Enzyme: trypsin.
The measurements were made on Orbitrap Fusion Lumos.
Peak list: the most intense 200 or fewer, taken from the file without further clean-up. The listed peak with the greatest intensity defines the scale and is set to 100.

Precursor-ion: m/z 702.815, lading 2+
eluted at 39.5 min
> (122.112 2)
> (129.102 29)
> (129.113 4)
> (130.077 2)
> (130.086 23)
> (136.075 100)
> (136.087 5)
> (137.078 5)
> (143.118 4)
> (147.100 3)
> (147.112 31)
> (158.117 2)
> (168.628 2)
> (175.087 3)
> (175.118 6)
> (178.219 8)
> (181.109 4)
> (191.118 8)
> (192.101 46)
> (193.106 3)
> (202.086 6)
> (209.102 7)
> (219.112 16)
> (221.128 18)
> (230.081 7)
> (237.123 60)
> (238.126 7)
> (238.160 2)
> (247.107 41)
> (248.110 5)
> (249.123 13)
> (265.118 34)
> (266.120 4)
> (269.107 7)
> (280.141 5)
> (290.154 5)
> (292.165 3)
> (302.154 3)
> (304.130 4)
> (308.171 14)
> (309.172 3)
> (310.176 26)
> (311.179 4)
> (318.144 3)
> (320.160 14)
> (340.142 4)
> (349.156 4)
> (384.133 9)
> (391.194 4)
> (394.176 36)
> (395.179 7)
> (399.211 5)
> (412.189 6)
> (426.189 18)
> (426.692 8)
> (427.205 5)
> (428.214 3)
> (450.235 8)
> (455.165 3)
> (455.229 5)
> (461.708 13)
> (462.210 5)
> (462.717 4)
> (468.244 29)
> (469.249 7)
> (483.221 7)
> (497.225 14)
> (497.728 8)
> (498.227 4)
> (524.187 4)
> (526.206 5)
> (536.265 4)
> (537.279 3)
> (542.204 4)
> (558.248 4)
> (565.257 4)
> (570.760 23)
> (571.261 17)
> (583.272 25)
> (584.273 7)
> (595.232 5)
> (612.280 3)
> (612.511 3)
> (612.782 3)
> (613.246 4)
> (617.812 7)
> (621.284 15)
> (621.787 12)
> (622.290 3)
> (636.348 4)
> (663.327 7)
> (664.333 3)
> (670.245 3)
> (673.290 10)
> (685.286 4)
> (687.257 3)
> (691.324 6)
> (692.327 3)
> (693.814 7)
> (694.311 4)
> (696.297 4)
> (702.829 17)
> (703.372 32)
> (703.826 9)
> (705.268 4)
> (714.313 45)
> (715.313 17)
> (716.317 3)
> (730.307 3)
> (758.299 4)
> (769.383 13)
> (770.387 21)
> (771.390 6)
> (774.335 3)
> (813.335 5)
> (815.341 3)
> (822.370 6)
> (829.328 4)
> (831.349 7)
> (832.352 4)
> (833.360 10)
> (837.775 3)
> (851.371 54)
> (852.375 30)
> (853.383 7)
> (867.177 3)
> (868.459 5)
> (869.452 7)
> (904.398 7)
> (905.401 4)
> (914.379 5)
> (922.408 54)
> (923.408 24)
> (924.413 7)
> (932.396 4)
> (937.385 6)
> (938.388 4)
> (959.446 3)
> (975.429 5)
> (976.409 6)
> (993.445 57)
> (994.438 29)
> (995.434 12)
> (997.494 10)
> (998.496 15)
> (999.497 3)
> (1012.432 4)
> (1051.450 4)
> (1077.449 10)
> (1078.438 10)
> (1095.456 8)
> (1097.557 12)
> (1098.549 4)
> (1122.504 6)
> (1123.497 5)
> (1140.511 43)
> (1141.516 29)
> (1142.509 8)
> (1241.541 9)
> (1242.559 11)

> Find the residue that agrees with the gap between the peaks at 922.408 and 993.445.
Between the peaks lies a gap of 71.037, matching alanine (A), for which the residue mass is 71.037.

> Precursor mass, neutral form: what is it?
The expression (m/z − 1.00728) × 2 evaluates to 1403.615 Da.

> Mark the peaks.
y1-18 129.102, y1-17 130.086, imm(Y) 136.075, imm(Y) M+1 137.078, y1 147.112, internal AH-28 181.109, internal FA-28 191.118, internal AH 209.102, internal FA 219.112, internal TF-28 221.128, a2 237.123, a2 M+1 238.126, b2-18 247.107, b2-18 M+1 248.110, internal TF 249.123, b2 265.118, b2 M+1 266.120, internal HM 269.107, internal AAH 280.141, y2-18 292.165, y2 310.176, y2 M+1 311.179, internal TFA 320.160, internal AHM 340.142, internal HMD 384.133, internal TFAA 391.194, b3-18 394.176, b3-18 M+1 395.179, b3 412.189, y7^2+ 426.189, y7^2+ M+1 426.692, y4-18 450.235, a4 455.229, y8^2+ 461.708, y8^2+ M+1 462.210, y4 468.244, y4 M+1 469.249, b4 483.221, y9^2+ 497.225, y9^2+ M+1 497.728, y9^2+ M+2 498.227, y5-18 565.257, y10^2+ 570.760, y10^2+ M+1 571.261, y5 583.272, y5 M+1 584.273, y11-18^2+ 612.280, y11-18^2+ M+1 612.782, y11^2+ 621.284, y11^2+ M+1 621.787, y11^2+ M+2 622.290, a6 663.327, a6 M+1 664.333, b6 691.324, b6 M+1 692.327, parent-18^2+ 693.814, parent-18^2+ M+1 694.311, y6-18 696.297, y6 714.313, y6 M+1 715.313, y6 M+2 716.317, y7-18 833.360, y7 851.371, y7 M+1 852.375, y7 M+2 853.383, y8-18 904.398, y8-18 M+1 905.401, y8 922.408, y8 M+1 923.408, y8 M+2 924.413, b8 937.385, b8 M+1 938.388, y9-18 975.429, y9 993.445, b10-18 1077.449, b10 1095.456, y10-18 1122.504, y10 1140.511, y10 M+1 1141.516

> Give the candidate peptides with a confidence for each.
1) YTFAAHMDGTYK - 99%